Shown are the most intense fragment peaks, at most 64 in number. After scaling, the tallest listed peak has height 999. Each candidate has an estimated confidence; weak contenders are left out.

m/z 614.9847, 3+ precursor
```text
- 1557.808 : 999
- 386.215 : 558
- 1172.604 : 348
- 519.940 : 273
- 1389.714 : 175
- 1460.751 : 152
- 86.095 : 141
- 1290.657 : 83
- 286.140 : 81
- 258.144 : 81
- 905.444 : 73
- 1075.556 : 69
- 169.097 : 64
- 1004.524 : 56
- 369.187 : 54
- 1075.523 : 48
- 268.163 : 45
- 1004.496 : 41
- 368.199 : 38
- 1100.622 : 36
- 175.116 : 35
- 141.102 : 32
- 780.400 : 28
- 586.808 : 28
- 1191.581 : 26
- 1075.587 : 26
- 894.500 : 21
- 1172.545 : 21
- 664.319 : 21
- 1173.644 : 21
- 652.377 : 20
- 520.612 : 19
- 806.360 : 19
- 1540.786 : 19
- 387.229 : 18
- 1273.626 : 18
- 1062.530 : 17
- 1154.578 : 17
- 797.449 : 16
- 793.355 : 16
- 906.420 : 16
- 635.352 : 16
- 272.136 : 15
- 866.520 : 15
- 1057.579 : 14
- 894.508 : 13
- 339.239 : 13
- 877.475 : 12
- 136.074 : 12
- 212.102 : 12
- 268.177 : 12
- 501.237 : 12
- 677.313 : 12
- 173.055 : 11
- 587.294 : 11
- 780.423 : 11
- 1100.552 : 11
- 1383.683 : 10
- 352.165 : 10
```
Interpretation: DGIPAVVERLEYDPNR, probability 99%
Monoisotopic mass: 1841.9272 Da
Precursor error: +2.8 ppm
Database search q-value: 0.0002
Organism: Escherichia coli
Neutral mass: 1841.932 Da
Order not fixed by the main ion series: D1-G2, E11-Y12, P14-N15
Peak labels: 175.116 = y1 | 386.215 = y3 | 501.237 = y4 | 793.355 = y6 | 906.420 = y7 | 1062.530 = y8 | 1191.581 = y9 | 1290.657 = y10 | 1389.714 = y11 | 1460.751 = y12 | 1557.808 = y13 | 519.940 = y13^3 | 173.055 = b2 | 286.140 = b3 | 652.377 = b7 | 272.136 = y2-NH3 | 369.187 = y3-NH3 | 587.294 = y9-H2O^2 | 1273.626 = y10-NH3 | 1540.786 = y13-NH3 | 258.144 = a3 | 141.102 = internal PA-CO | 169.097 = internal PA | 212.102 = internal PN | 86.095 = imm L/I | 136.074 = imm Y

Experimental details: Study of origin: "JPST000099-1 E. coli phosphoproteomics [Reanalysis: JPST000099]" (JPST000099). Sample origin: Escherichia coli. The sample: extract: phosphopeptide enrichment. The sample was digested using trypsin. The instrument used was TripleTOF 5600.